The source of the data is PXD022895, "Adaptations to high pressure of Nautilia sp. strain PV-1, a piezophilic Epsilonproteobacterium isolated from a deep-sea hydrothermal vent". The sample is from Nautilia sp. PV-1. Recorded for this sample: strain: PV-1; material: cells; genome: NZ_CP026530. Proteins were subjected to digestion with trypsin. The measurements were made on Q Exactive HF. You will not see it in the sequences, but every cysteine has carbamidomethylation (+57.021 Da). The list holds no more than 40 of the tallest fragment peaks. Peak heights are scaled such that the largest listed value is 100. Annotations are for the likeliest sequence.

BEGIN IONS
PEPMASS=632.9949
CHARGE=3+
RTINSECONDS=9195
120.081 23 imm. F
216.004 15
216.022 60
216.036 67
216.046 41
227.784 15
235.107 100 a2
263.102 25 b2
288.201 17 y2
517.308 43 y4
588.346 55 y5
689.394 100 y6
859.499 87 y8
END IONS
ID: DFEGFVTEIGLTATQIR (highly likely)
Error: -0.0 ppm; Source protein: MscS family inner membrane protein YnaI (NAMH_1044, B9L9Y5); Precursor neutral mass: 1895.963 Da